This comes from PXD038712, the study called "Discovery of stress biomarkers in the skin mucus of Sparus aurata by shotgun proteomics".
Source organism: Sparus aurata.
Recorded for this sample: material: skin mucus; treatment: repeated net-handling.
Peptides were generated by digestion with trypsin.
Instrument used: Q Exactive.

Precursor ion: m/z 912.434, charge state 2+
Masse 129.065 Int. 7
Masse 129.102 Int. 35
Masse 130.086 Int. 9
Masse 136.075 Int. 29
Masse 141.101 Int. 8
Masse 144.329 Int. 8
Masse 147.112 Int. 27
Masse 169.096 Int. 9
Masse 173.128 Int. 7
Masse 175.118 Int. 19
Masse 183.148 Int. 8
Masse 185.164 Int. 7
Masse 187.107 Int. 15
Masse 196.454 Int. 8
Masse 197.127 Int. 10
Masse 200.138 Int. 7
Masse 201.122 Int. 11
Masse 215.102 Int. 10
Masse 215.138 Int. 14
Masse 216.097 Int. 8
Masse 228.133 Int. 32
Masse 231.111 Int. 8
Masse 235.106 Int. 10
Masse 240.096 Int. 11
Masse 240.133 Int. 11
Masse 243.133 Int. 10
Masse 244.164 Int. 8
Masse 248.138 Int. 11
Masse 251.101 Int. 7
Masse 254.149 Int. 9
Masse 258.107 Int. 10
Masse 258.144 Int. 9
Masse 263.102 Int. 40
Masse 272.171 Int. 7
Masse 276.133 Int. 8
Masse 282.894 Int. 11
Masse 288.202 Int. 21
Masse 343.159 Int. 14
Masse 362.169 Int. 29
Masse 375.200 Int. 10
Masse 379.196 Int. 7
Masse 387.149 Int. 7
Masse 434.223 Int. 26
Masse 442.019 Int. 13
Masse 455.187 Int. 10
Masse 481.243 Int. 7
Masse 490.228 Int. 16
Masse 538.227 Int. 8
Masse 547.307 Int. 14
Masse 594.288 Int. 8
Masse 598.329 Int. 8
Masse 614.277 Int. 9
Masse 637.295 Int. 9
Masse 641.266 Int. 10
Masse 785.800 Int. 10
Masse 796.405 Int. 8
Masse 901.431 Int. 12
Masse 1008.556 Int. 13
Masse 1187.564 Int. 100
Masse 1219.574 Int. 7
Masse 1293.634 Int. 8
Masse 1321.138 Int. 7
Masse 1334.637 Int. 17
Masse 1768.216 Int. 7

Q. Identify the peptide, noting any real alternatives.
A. FDVQFPENNWISAEK
Confidence: 99%

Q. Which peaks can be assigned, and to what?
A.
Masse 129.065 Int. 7 [?]
Masse 129.102 Int. 35 [y(1)-H2O]
Masse 130.086 Int. 9 [y(1)-NH3]
Masse 136.075 Int. 29 [?]
Masse 141.101 Int. 8 [?]
Masse 144.329 Int. 8 [?]
Masse 147.112 Int. 27 [y(1)]
Masse 169.096 Int. 9 [?]
Masse 173.128 Int. 7 [?]
Masse 175.118 Int. 19 [?]
Masse 183.148 Int. 8 [?]
Masse 185.164 Int. 7 [?]
Masse 187.107 Int. 15 [?]
Masse 196.454 Int. 8 [?]
Masse 197.127 Int. 10 [?]
Masse 200.138 Int. 7 [?]
Masse 201.122 Int. 11 [?]
Masse 215.102 Int. 10 [?]
Masse 215.138 Int. 14 [?]
Masse 216.097 Int. 8 [?]
Masse 228.133 Int. 32 [?]
Masse 231.111 Int. 8 [?]
Masse 235.106 Int. 10 [a(2)]
Masse 240.096 Int. 11 [?]
Masse 240.133 Int. 11 [?]
Masse 243.133 Int. 10 [?]
Masse 244.164 Int. 8 [?]
Masse 248.138 Int. 11 [?]
Masse 251.101 Int. 7 [?]
Masse 254.149 Int. 9 [?]
Masse 258.107 Int. 10 [?]
Masse 258.144 Int. 9 [y(2)-H2O]
Masse 263.102 Int. 40 [b(2)]
Masse 272.171 Int. 7 [?]
Masse 276.133 Int. 8 [?]
Masse 282.894 Int. 11 [?]
Masse 288.202 Int. 21 [?]
Masse 343.159 Int. 14 [int. DVQ]
Masse 362.169 Int. 29 [b(3)]
Masse 375.200 Int. 10 [int. VQF]
Masse 379.196 Int. 7 [?]
Masse 387.149 Int. 7 [?]
Masse 434.223 Int. 26 [y(4)]
Masse 442.019 Int. 13 [?]
Masse 455.187 Int. 10 [int. PENN]
Masse 481.243 Int. 7 [y(8)^2+]
Masse 490.228 Int. 16 [b(4)]
Masse 538.227 Int. 8 [?]
Masse 547.307 Int. 14 [y(5)]
Masse 594.288 Int. 8 [y(10)^2+]
Masse 598.329 Int. 8 [?]
Masse 614.277 Int. 9 [?]
Masse 637.295 Int. 9 [b(5)]
Masse 641.266 Int. 10 [int. PENNW]
Masse 785.800 Int. 10 [?]
Masse 796.405 Int. 8 [?]
Masse 901.431 Int. 12 [?]
Masse 1008.556 Int. 13 [?]
Masse 1187.564 Int. 100 [y(10)]
Masse 1219.574 Int. 7 [?]
Masse 1293.634 Int. 8 [?]
Masse 1321.138 Int. 7 [?]
Masse 1334.637 Int. 17 [y(11)]
Masse 1768.216 Int. 7 [?]